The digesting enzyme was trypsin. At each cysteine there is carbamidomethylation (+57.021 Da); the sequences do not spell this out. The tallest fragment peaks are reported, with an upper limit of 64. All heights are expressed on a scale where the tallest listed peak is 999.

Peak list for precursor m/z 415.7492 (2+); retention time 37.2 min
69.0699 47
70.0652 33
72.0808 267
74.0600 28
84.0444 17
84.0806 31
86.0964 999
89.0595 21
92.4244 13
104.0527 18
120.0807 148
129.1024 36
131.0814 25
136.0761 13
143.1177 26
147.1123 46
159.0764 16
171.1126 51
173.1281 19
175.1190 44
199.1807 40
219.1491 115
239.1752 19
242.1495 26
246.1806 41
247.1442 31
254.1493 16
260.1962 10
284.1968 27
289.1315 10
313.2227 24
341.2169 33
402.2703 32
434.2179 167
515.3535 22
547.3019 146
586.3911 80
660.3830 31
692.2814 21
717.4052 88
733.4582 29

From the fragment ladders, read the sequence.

Precursor at m/z 415.7492 and 2+, hence neutral mass 829.484 Da.

The y series goes from the C-terminus, and its starting value is water plus a proton (19.018):
y1 175.1190: +156.1012 = R
y ion 434.2179: +259.0989 = a gap that may be C(+57.02) + V, or M + Q (this step gives no order)
y ion 547.3019: +113.0840 = L/I
y ion 660.3830: +113.0811 = L/I
y ion 717.4052: +57.0222 = G
What is left from the last y ion to MH+: 113.09 = L/I

b series | from N-terminus | start H+ (1.007):
b2 171.1126: +170.1053 = a gap that may be A + V, or G + L/I (this step gives no order)
b3 284.1968: +113.0842 = L/I

The steps fix LGLL{259.0989}R, where a mass stands for residues that they leave open. Mass does not tell L from I, so L stands for either.

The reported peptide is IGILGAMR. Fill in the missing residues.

GAM accounts for the 259.0989 gap (calc. 259.099).
Its calculated mass is 829.484 Da, and the precursor gives 829.484.

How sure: very high
Ion assignments:
- y1+ +R, 175.1190
- y4+ +GAM, 434.2179
- y5+ +L, 547.3019
- y6+ +I, 660.3830
- y7+ +G, 717.4052
- b2+ +IG, 171.1126
- b3+ +I, 284.1968
- y2-NH3+, 289.1315
- a2+, 143.1177
- LGA internal, 242.1495
- GILG internal, 341.2169
- imm(L/I), 86.0964
- imm(M), 104.0527